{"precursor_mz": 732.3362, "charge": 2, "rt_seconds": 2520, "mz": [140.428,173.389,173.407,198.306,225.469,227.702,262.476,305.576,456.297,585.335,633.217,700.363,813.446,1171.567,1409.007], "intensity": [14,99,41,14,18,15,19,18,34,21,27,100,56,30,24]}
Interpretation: EYDNEIDEPAIR (probable, 90%)
Mods: none
Matched intensity: 51%
Cleavages seen: 5 of 11
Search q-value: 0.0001
From protein: Hyaluronan synthase (hyaD2, A0A0D8FWF3)
Location: 137-148
Organism: Ferrimicrobium acidiphilum
Measured neutral mass: 1462.658 Da
Order not fixed by the main ion series: E1-Y2, D3-E5, P9-R12
What each peak is:
- 456.297: y4
- 585.335: y5
- 633.217: b5-H2O
- 700.363: y6
- 813.446: y7
- 1171.567: y10

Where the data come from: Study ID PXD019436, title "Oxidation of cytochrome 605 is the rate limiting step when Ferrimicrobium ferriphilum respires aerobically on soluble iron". The sample derives from Ferrimicrobium acidiphilum DSM 19497. Recorded for this sample: run type: fraction series; strain: DSM 19497; material: cells; fraction: basic reverse phase fraction 12. Proteolysis: trypsin. Recorded with HCD fragmentation (instrument: Orbitrap Fusion).